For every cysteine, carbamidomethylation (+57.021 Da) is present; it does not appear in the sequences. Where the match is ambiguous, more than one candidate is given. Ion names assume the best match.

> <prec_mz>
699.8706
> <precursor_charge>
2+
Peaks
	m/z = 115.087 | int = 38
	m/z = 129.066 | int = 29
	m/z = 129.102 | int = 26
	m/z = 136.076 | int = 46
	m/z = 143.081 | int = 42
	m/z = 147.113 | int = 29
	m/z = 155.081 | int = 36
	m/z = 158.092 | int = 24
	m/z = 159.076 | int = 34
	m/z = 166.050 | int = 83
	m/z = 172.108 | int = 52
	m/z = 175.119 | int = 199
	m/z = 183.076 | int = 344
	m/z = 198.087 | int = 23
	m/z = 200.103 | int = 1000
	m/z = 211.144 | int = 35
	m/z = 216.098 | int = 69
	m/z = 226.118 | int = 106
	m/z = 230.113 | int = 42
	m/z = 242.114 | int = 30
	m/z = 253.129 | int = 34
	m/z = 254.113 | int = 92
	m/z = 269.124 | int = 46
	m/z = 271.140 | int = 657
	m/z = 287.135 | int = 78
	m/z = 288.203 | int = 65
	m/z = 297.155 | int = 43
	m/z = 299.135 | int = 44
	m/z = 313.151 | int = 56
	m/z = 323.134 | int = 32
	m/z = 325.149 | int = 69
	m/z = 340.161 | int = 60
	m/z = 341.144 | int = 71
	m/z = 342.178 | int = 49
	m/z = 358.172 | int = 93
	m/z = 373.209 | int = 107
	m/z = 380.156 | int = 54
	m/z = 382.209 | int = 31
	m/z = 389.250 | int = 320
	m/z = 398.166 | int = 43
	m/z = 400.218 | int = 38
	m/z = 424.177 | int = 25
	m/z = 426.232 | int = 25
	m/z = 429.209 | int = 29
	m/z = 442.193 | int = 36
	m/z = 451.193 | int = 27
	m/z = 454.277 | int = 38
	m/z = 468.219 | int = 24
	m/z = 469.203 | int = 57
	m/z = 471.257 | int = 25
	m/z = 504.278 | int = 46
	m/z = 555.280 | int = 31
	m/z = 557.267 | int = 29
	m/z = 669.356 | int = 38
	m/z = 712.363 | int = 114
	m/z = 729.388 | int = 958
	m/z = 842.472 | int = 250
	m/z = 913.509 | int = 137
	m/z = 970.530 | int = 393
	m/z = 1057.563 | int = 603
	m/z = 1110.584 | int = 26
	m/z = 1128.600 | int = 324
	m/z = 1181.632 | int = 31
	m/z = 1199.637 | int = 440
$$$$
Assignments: 175.119 y1 +R; 288.203 y2 +L; 389.250 y3 +T; 504.278 y4 +D; 729.388 y6 +PQ; 842.472 y7 +L; 913.509 y8 +A; 970.530 y9 +G; 1057.563 y10 +S; 1128.600 y11 +A; 1199.637 y12 +A; 200.103 b2 +AQ; 271.140 b3 +A; 342.178 b4 +A; 429.209 b5 +S; 557.267 b7 +GA; 158.092 y1-NH3; 712.363 y6-NH3; 1110.584 y11-H2O; 1181.632 y12-H2O; 183.076 b2-NH3; 253.129 b3-H2O; 254.113 b3-NH3; 325.149 b4-NH3; 468.219 b6-H2O; 469.203 b6-NH3; 172.108 a2; 115.087 internal AA-CO; 129.066 internal GA; 143.081 internal AA; 159.076 internal AS; 198.087 internal ASG-H2O; 211.144 internal LP; 216.098 internal ASG; 226.118 internal PQ; 230.113 internal AAS; 287.135 internal AASG; 341.144 internal PQD; 358.172 internal QAAS; 442.193 internal PQDT; 555.280 internal PQDTL
Top hit: AQAASGALPQDTLR, very strong, 99%
Mods: none | Explained intensity: 88% | Cleavages seen: 11 of 13 | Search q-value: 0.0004 | Precursor neutral mass: 1397.727 Da

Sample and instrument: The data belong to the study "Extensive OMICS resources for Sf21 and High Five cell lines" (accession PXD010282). Organisms in this study: Spodoptera frugiperda and Trichoplusia ni. Sample details: strain: Sf21; material: cells; extract: tryptic peptides, high pH reversed-phase prefractionated; method: MaxQuant Andromeda peak list, HCD FTMS. Enzyme used for proteolysis: trypsin. Where isotope peaks gave a fragment's charge, it was converted to its singly charged m/z.